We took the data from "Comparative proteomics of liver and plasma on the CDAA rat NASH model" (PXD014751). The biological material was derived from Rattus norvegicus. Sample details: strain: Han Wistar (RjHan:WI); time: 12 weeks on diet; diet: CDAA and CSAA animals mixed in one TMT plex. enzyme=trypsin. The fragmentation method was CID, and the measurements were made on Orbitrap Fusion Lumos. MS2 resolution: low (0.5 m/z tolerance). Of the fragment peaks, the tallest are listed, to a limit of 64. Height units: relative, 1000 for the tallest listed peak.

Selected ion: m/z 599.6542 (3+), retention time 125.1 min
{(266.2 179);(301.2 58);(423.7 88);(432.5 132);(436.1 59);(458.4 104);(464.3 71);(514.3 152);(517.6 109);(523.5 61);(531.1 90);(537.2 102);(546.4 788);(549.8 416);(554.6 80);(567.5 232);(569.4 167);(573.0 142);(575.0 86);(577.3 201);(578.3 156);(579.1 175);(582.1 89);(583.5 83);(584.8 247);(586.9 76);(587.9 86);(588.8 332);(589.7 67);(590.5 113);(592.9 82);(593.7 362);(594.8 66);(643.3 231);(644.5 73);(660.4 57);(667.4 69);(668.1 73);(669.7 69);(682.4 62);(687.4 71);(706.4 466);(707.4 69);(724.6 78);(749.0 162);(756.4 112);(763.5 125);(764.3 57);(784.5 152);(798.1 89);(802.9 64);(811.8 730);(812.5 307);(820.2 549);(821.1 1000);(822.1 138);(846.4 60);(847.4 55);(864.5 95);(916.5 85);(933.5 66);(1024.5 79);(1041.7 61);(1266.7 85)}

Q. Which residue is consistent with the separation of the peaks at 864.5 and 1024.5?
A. The residue mass of cysteine (C) with carbamidomethylation is 160.0, which matches the gap of 160.0.

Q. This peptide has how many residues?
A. Its length is 13 residues.

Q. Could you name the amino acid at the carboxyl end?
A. R = arginine.

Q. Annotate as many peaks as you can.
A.
- 531.1: y(4)
- 266.2: y(4)++
- 660.4: y(5) +E
- 933.5: y(7) +C(cam)L
- 517.6: y(8)++ +T
- 546.4: y(9)++ +G
- 667.4: y(11)++ +LE
- 749.0: y(12)++ +Y
- 301.2: b(1) +(tmt)-A
- 464.3: b(2) +Y
- 577.3: b(3) +L
- 706.4: b(4) +E
- 763.5: b(5) +G
- 864.5: b(6) +T
- 1024.5: b(7) +C(cam)
- 569.4: b(8)++ +L
- 1266.7: b(9) +E
- 811.8: b(12)++ +SLR
- 514.3: y(4)-NH3
- 643.3: y(5)-NH3
- 756.4: y(6)-NH3
- 458.4: y(7)-H2O++
- 537.2: y(9)-H2O++
- 846.4: b(6)-H2O
- 423.7: b(6)-H2O++
- 802.9: b(12)-H2O++
- 593.7: precursor-H2O+++
- 644.5: y(5)-NH3 iso1
- 707.4: b(4) iso1
- 764.3: b(5) iso1

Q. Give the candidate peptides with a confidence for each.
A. (tmt)-AYLEGTC(cam)LESLRR
Chance of being right: 99%
Not ruled out: none in contention